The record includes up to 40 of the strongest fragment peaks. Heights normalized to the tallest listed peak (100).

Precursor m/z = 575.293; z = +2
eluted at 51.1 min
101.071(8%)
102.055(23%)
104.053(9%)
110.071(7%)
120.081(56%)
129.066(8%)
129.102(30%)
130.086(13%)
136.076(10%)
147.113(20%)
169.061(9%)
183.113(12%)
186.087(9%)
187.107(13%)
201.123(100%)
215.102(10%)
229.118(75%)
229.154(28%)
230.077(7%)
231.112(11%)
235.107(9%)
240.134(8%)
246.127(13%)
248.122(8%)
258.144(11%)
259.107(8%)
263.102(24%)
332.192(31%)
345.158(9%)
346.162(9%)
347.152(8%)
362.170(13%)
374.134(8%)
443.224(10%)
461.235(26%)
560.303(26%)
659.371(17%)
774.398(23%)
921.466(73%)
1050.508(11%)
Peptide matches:
1. VEFDVVEGQK: 0.99
Calculated monoisotopic mass: 1148.5714 Da | Cleavages seen: 8 of 9 | Residues the ladder does not order: G8-Q9
Fragment assignments: [(101.07, "immonium Q"), (102.06, "immonium E"), (120.08, "immonium F"), (129.10, "y1-H2O"), (130.09, "y1-NH3"), (147.11, "y1"), (186.09, "int(GQ)"), (187.11, "int(DV-CO)"), (201.12, "a2"), (215.10, "int(DV)"), (229.12, "b2"), (235.11, "int(FD-CO)"), (258.14, "y2-NH3"), (263.10, "int(FD)"), (332.19, "y3"), (362.17, "int(FDV)"), (443.22, "y4-H2O"), (461.24, "y4"), (560.30, "y5"), (659.37, "y6"), (774.40, "y7"), (921.47, "y8"), (1050.51, "y9")]

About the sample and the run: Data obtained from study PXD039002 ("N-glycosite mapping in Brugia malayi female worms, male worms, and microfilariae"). Organism: Brugia malayi. Experimental condition: material: microfilariae; time: microfilariae; treatment: PNGase F deglycosylation in 18O water; extract: total tryptic peptides (no enrichment). Digestion was done with trypsin. Instrument = Q Exactive; fragmentation = HCD.